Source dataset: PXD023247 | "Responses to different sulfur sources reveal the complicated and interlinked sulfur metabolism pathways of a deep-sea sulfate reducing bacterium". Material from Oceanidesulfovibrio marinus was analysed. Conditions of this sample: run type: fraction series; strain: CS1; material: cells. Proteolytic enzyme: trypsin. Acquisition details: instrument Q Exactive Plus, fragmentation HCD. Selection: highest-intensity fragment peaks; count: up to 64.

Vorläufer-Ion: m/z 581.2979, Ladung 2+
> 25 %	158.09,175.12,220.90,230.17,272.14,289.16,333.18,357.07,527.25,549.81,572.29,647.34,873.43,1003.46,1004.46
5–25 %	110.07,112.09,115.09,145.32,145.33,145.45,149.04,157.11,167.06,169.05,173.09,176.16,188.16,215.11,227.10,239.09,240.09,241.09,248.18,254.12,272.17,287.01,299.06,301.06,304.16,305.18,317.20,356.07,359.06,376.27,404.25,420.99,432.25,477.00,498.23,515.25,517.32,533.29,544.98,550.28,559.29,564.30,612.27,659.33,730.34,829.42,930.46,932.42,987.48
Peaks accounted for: y1 +R = 175.12 | y3 +GG = 289.16 | y5 +PE = 515.25 | y7 +TN = 730.34 | y8 +V = 829.42 | b1 +(+229.16)-C = 333.18 | b2 +V = 432.25 | b3 +T = 533.29 | b4 +N = 647.34 | b6 +PE = 873.43 | b7 +G = 930.46 | b8 +G = 987.48 | y1-H2O = 157.11 | y1-NH3 = 158.09 | y2-NH3 = 215.11 | y3-NH3 = 272.14 | y5-NH3 = 498.23 | y6-NH3 = 612.27 | a1 = 305.18 | a2 = 404.25 | parent-H2O^2 = 572.29 | internal PE = 227.10 | imm. R-NH3 = 112.09 | tag ion = 230.17
Proposed peptide: (+229.16)-CVTNPEGGR
Certainty: confident
Molecular formula: C44[13C]4H81N14[15N]O16S
Calculated monoisotopic mass: 1160.5811 Da
Bonds covered: 7 of 8
Source protein: Chaperone protein DnaK (dnaK, A0A6P1ZEN0)
Position in protein: 26-34
Organism: Oceanidesulfovibrio marinus
Measured neutral mass: 1160.581 Da
Order not fixed by the main ion series: P5-E6